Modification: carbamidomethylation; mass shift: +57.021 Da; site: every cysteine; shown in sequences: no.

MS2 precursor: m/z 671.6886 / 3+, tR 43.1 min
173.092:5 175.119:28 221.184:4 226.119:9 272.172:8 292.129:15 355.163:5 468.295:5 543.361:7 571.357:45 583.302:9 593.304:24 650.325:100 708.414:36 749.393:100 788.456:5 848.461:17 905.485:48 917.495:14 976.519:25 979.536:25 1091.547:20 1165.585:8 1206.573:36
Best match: TRVTLHVDDAGVVGPYASR
Probability: 0.99
PTMs: none
Elemental formula: C87H141N27O28
Mass error: +0.0 ppm
Bond coverage: 11 of 18
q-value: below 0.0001
Peaks accounted for: 175.119 = y1 | 543.361 = a5 | 571.357 = b5 | 583.302 = b11++ | 593.304 = y5 | 650.325 = y6 | 708.414 = b6 | 749.393 = y7 | 848.461 = y8 | 905.485 = y9 | 976.519 = y10 | 1091.547 = y11 | 1165.585 = b11 | 1206.573 = y12

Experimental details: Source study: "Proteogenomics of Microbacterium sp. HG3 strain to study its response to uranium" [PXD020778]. Species sampled: Microbacterium sp. The protein sample was treated with trypsin for digestion. The peptides were measured on Q Exactive HF.